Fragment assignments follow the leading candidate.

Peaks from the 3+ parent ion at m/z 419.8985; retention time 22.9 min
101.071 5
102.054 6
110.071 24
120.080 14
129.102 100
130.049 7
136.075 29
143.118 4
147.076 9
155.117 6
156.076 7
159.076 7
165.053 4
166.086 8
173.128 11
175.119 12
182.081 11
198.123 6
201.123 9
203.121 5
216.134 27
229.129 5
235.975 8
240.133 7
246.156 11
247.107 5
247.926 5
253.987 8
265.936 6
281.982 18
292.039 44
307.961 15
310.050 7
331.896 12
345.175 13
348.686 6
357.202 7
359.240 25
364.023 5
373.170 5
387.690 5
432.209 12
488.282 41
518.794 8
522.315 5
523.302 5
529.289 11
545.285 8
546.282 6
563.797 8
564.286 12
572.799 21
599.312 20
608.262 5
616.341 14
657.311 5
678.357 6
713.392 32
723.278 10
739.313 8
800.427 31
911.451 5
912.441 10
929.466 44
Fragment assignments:
mz,ion
175.12,y1 +R
246.16,y2 +A
359.24,y3 +I
488.28,y4 +E
616.34,y5 +Q
713.39,y6 +P
357.20,y6^2
800.43,y7 +S
929.47,y8 +E
529.29,y9^2 +K
572.80,y10^2 +S
201.12,b2 +IS
545.29,b5 +KES
229.13,y2-17
599.31,y5-17
348.69,y6-17^2
911.45,y8-18
912.44,y8-17
563.80,y10-18^2
564.29,y10-17^2
173.13,a2
198.12,internal SK-18
216.13,internal SK
345.18,internal SKE
432.21,internal SKES
101.07,Imm-Q
102.05,Imm-E
Likeliest peptide: ISKESPQEIAR - 99%
Calculated monoisotopic mass: 1256.6725 Da; Precursor error: +1.0 ppm; Matched intensity: 48%; Organism: Homo sapiens

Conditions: The origin of the sample is Homo sapiens. How were the ions fragmented? By HCD.